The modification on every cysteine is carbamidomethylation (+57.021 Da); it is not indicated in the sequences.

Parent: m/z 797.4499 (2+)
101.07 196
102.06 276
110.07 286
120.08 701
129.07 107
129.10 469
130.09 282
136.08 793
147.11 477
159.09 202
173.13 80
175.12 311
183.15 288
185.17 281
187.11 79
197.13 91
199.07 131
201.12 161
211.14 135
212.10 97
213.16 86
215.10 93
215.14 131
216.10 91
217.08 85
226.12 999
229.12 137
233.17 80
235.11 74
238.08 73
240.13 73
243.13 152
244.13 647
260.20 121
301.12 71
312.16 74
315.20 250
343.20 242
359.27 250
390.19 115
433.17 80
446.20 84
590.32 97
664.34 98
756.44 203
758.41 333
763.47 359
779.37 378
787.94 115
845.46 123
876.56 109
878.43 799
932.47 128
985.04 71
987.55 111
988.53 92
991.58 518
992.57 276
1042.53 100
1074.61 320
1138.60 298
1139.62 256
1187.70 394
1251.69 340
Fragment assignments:
* 147.11 = y(1)
* 260.20 = y(2)
* 359.27 = y(3)
* 763.47 = y(7)
* 876.56 = y(8)
* 991.58 = y(9)
* 1138.60 = y(10)
* 1251.69 = y(11)
* 244.13 = b(3)
* 343.20 = b(4)
* 129.10 = y(1)-H2O
* 130.09 = y(1)-NH3
* 1187.70 = y(11)-CH4SO
* 226.12 = b(3)-H2O
* 315.20 = a(4)
* 120.08 = imm(F)
Top hit: GSVVLM(+15.99)DLFTGVVIK, probability 0.99
Elemental formula: C73H124N16O21S; Intensity explained: 43%; Bond coverage: 9 of 14; Source protein: Clathrin heavy chain (Tb10.70.0830, Q38B01); Protein positions: 282-296; Species: Trypanosoma brucei; Residues whose order the peaks leave open: G1-V3, F9-V12

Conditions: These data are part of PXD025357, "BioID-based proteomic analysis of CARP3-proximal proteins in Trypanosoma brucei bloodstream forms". The sample material stems from Trypanosoma brucei. Conditions of this sample: material: cells; time: bloodstream form. The digest was prepared with trypsin. The measurements were made on Q Exactive. Peaks come from MaxQuant's processed lists, in which most multiply charged fragments are given as 1+.